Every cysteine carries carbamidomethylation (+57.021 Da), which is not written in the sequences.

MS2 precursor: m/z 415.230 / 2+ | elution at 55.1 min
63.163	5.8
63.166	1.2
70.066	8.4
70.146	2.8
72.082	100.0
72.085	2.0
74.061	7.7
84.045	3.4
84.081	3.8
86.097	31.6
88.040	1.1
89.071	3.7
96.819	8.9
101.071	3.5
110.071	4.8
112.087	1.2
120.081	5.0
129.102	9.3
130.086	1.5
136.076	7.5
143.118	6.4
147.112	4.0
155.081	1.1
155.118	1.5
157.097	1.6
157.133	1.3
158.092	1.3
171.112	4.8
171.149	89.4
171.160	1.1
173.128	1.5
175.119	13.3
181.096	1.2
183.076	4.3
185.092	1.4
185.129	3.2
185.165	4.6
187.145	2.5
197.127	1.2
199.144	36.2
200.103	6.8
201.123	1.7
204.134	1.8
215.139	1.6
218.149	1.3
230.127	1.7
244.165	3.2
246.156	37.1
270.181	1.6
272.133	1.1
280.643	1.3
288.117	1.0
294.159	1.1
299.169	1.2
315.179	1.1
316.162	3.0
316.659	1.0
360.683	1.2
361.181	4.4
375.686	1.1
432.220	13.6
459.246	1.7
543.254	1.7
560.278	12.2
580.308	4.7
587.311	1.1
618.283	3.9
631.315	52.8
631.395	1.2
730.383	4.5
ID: VVAQADAR - 99%
Elemental formula: C34H60N12O12
Monoisotopic mass: 828.4454 Da
Intensity explained: 71%
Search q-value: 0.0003
Precursor neutral mass: 828.445 Da
Order not shown by the fragments: none
Peak labels: 72.082 is imm. V | 171.149 is a2 | 631.315 is y6 | 246.156 is y2 | 199.144 is b2 | 432.220 is y4 | 175.119 is y1 | 560.278 is y5 | 200.103 is int AQ | 143.118 is int VA-CO | 171.112 is int VA | 730.383 is y7 | 361.181 is y3 | 101.071 is imm. Q | 84.045 is imm. Q-NH3 | 316.162 is y6²⁺ | 543.254 is y5-NH3 | 270.181 is b3 | 280.643 is y5²⁺ | 158.092 is y1-NH3 | 299.169 is int VAQ | 112.087 is imm. R-NH3 | 88.040 is imm. D | 272.133 is y5-NH3²⁺

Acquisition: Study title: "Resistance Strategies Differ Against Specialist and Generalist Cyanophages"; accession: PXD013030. Sample details: organism: Synechococcus; treatment: cyanophage infection. Proteins were cut into peptides with trypsin. Run on Q Exactive, fragmented with HCD.